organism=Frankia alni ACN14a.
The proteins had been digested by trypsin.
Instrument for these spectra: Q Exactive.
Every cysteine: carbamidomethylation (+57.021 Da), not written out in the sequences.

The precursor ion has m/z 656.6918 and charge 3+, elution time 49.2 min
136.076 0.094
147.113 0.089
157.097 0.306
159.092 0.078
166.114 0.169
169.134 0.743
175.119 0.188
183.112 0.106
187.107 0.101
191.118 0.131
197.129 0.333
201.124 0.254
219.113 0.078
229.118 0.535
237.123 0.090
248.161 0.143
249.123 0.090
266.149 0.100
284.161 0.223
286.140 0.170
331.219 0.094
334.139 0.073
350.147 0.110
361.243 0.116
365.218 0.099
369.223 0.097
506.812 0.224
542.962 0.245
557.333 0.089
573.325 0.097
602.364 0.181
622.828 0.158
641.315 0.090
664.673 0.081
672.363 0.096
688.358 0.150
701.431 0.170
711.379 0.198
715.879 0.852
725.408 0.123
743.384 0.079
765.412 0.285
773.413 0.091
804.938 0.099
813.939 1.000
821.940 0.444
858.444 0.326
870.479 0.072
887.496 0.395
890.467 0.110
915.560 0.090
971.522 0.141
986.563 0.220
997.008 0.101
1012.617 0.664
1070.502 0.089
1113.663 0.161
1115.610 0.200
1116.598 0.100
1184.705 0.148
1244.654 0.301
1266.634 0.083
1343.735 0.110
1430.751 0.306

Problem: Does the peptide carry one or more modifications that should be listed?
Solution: Modifications to report: none.

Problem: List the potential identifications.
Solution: LDIPVSVEEVGTRPDITK
How sure: firm, 99%

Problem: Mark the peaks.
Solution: 147.113: y1, 157.097: internal VG, 169.134: internal PV-CO, 187.107: internal VS, 197.129: internal PV, 201.124: a2, 229.118: b2, 248.161: y2, 266.149: internal PVS-H2O, 284.161: internal PVS, 286.140: internal EVG, 361.243: y3, 365.218: y6^2+, 542.962: y15^3+, 573.325: y5, 622.828: y11^2+, 641.315: internal PVSVEE, 672.363: y12^2+, 715.879: y13^2+, 765.412: y14^2+, 804.938: y15-H2O^2+, 813.939: y15^2+, 870.479: y16^2+, 887.496: y8, 986.563: y9, 1115.610: y10, 1244.654: y11, 1430.751: y13